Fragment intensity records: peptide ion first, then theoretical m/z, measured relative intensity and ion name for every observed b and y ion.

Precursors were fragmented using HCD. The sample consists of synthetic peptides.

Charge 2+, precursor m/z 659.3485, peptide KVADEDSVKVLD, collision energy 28
228.171 14 b_2
247.129 29 y_2
299.208 5 b_3
346.197 10 y_3
414.235 14 b_4
474.292 19 y_4
486.753 5 b_9 2+
536.288 100 b_10 2+
592.830 67 b_11 2+
658.304 14 b_6
660.393 5 y_6
745.336 10 b_7
844.405 76 b_8
904.462 10 y_8
972.500 33 b_9
1019.489 5 y_9
1071.568 14 b_10
1090.526 29 y_10
1189.595 10 y_11

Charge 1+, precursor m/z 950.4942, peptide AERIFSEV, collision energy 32
201.087 36 b_2
334.161 9 y_3
357.188 95 b_3
470.272 23 b_4
481.229 9 y_4
617.341 18 b_5
704.373 18 b_6
750.414 100 y_6
833.415 95 b_7

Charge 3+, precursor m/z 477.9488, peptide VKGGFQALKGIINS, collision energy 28
106.050 54 y_1
220.093 33 y_2
228.171 18 b_2
285.192 2 b_3
309.174 11 b_6 2+
333.177 3 y_3
342.214 2 b_4
344.692 6 b_7 2+
465.282 4 b_9 2+
472.282 33 y_9 2+
489.282 7 b_5
493.793 19 b_10 2+
550.335 100 b_11 2+
606.877 52 b_12 2+
617.341 14 b_6
631.377 5 y_6
663.898 24 b_13 2+
666.885 2 y_13 2+
688.378 20 b_7
744.461 5 y_7
801.462 18 b_8
815.499 6 y_8
929.557 6 b_9
986.578 8 b_10
1099.662 6 b_11

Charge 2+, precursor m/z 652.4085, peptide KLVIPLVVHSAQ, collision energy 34
147.076 73 y_1
218.114 11 y_2
242.186 21 b_2
305.146 4 y_3
341.255 35 b_3
425.743 8 y_8 2+
442.204 65 y_4
454.339 52 b_4
500.339 6 b_9 2+
541.273 27 y_5
543.855 6 b_10 2+
640.341 9 y_6
664.476 2 b_6
753.425 6 y_7
763.544 6 b_7
850.478 100 y_8
862.612 11 b_8
963.562 17 y_9
999.671 2 b_9
1062.631 16 y_10
1175.715 6 y_11